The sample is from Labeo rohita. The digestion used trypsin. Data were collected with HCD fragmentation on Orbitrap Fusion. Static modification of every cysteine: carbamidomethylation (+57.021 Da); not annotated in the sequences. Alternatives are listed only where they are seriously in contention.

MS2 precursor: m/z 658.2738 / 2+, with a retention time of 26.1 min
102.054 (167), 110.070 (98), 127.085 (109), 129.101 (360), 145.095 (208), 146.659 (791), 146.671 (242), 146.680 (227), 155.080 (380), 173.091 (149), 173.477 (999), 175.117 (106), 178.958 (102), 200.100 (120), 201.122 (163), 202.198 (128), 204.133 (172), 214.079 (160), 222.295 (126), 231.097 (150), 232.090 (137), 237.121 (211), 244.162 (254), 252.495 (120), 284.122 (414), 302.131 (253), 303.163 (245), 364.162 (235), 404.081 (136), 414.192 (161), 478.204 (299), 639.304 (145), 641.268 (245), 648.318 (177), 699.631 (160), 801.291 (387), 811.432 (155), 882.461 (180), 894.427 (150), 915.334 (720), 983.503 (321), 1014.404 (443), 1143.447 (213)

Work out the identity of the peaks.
{"y2": 204.133, "y3": 364.162, "y4": 478.204, "y5": 641.268, "y6": 801.291, "y7": 915.334, "y8": 1014.404, "y9": 1143.447, "b2": 173.091, "b3": 302.131, "y1-H2O": 129.101, "b2-H2O": 155.080, "b3-H2O": 284.122, "a2": 145.095, "Imm-E": 102.054}

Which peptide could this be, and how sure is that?
ATEVNCYNCGK (very strong)

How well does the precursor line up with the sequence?
Theoretical m/z 658.2739; mass error -0.2 ppm.